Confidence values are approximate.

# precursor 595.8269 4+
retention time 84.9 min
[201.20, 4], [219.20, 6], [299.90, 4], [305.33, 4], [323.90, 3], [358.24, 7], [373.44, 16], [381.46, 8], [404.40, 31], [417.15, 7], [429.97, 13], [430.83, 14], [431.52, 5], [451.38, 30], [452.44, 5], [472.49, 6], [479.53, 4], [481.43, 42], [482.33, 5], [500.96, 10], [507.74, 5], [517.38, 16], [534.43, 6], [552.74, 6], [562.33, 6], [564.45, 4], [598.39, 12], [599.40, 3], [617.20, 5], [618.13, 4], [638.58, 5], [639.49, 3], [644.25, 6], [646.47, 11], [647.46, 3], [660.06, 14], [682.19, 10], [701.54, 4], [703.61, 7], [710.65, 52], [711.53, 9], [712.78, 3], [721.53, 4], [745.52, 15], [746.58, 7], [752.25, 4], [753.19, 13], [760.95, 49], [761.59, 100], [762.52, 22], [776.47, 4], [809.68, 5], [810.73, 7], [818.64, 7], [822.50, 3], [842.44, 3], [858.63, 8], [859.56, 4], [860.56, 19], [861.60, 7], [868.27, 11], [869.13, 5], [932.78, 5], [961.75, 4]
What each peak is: 451.38 y1, 598.39 y2, 745.52 y3, 373.44 y3++, 858.63 y4, 429.97 y4++, 682.19 y8++, 710.65 y9++, 760.95 y10++, 868.27 y12++, 404.40 b1, 517.38 b2, 646.47 b3, 381.46 b4++, 860.56 b5, 430.83 b5++, 961.75 b6, 481.43 b6++, 818.64 b12++, 500.96 b7-H2O++, 753.19 b11-H2O++, 452.44 y1 M+1, 599.40 y2 M+1, 647.46 b3 M+1, 746.58 y3 M+1, 859.56 y4 M+1, 861.60 b5 M+1
Peptide call: (itraq8)-VLEDVTGEEFVLFM(ox)K(itraq8), almost certain
Modifications: an iTRAQ 8-plex tag on the N-terminus, oxidation on M14 and an iTRAQ 8-plex tag on K15
Elemental formula: C95[13C]14H174N22[15N]2O32S
Cleavages seen: 11 of 14

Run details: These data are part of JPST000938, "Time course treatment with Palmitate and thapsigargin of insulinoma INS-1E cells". The material is from Rattus rattus. Digest: trypsin. These are CID spectra acquired on LTQ Orbitrap Velos. Fragment m/z values are accurate only to about 0.5.